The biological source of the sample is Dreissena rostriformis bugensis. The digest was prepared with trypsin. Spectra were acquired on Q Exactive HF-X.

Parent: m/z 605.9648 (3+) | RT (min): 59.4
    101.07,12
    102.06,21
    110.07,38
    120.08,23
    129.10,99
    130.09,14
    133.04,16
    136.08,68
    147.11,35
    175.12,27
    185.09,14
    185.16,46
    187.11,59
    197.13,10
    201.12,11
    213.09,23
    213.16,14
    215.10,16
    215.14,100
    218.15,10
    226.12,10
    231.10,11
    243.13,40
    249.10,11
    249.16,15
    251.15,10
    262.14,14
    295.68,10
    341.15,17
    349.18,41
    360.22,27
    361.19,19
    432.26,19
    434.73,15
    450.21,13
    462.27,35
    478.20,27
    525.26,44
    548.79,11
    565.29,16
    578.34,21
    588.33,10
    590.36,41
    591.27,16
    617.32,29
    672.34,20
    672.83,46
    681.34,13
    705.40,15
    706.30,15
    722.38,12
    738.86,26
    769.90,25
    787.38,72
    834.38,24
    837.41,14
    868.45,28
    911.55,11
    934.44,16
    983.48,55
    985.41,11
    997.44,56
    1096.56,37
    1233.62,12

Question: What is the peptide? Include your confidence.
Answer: LEPDQHIDYDKISSR - 0.99

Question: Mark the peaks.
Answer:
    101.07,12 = immonium Q
    102.06,21 = immonium E
    110.07,38 = immonium H
    120.08,23 = n/a
    129.10,99 = n/a
    130.09,14 = n/a
    133.04,16 = n/a
    136.08,68 = immonium Y
    147.11,35 = n/a
    175.12,27 = y(1)
    185.09,14 = internal-PD-28
    185.16,46 = n/a
    187.11,59 = n/a
    197.13,10 = n/a
    201.12,11 = internal-IS
    213.09,23 = internal-PD
    213.16,14 = n/a
    215.10,16 = n/a
    215.14,100 = a(2)
    218.15,10 = n/a
    226.12,10 = n/a
    231.10,11 = n/a
    243.13,40 = b(2)
    249.10,11 = n/a
    249.16,15 = n/a
    251.15,10 = internal-HI
    262.14,14 = n/a
    295.68,10 = y(5)^2+
    341.15,17 = internal-PDQ
    349.18,41 = y(3)
    360.22,27 = n/a
    361.19,19 = n/a
    432.26,19 = n/a
    434.73,15 = y(7)^2+
    450.21,13 = n/a
    462.27,35 = y(4)
    478.20,27 = internal-PDQH
    525.26,44 = y(13)^3+
    548.79,11 = y(9)^2+
    565.29,16 = n/a
    578.34,21 = n/a
    588.33,10 = n/a
    590.36,41 = y(5)
    591.27,16 = n/a
    617.32,29 = y(10)^2+
    672.34,20 = y(11)-18^2+
    672.83,46 = y(11)-17^2+
    681.34,13 = y(11)^2+
    705.40,15 = y(6)
    706.30,15 = n/a
    722.38,12 = n/a
    738.86,26 = y(12)^2+
    769.90,25 = n/a
    787.38,72 = y(13)^2+
    834.38,24 = n/a
    837.41,14 = n/a
    868.45,28 = y(7)
    911.55,11 = n/a
    934.44,16 = n/a
    983.48,55 = y(8)
    985.41,11 = n/a
    997.44,56 = n/a
    1096.56,37 = y(9)
    1233.62,12 = y(10)